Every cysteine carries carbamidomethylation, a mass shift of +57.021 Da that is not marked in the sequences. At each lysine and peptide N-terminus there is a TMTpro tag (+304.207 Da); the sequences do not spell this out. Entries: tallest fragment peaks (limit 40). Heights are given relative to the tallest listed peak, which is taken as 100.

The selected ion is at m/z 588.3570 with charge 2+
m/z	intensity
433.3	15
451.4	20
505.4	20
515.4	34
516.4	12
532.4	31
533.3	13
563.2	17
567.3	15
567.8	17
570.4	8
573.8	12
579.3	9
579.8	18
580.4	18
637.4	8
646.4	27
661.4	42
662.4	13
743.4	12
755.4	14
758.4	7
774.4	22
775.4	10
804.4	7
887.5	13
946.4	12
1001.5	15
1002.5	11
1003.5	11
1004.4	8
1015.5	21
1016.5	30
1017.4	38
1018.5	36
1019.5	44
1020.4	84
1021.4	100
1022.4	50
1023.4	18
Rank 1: unassigned

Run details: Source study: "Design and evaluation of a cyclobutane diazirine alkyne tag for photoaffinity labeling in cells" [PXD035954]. Source organism: Homo sapiens. This study develops PALBOX, a cyclobutane diazirine alkyne photoaffinity tag with reduced pH-dependent labeling, and tests it on small molecule probes in human cells. Mass spectrometry was used to identify labeled proteins and to map probe binding sites, for example on cereblon. Enzymatic digestion was performed using trypsin. For these measurements the instrument was Orbitrap Fusion Lumos and fragmentation was done by CID. Expect fragment mass errors of up to 0.5 m/z.